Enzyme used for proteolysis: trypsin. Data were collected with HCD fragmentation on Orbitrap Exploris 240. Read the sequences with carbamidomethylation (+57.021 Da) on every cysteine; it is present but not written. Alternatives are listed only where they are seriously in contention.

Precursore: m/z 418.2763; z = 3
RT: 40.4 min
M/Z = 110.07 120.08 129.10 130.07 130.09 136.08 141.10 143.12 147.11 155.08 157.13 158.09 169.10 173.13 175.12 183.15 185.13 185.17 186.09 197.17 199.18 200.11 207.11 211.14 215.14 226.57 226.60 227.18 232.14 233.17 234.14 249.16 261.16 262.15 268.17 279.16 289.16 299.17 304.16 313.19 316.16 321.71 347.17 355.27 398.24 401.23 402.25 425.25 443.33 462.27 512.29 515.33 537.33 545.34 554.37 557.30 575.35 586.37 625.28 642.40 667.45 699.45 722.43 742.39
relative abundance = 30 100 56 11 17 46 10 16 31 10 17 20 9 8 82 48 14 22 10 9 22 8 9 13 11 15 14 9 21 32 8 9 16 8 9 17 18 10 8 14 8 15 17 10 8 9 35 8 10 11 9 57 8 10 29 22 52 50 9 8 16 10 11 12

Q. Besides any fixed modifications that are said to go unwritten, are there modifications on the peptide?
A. No, nothing to report.

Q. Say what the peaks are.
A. y1-NH3+ at 158.09, y1+ at 175.12, y2+ at 289.16, int(LAQ) at 313.19, b3+ at 355.27, y3+ at 402.25, y4+ at 515.33, b5+ at 554.37, y5+ at 586.37, b6+ at 667.45, y6+ at 699.45

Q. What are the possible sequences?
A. KILAQIALLNR, confident

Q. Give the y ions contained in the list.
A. y1, y2, y3, y4, y5 and y6.

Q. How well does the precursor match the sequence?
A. Since the calculated m/z is 418.2748, the error works out to +3.5 ppm.

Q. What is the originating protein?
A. Large ribosomal subunit protein bL20c (rpl20, P56794), residues 95 to 105.

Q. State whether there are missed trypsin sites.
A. 1, after K1.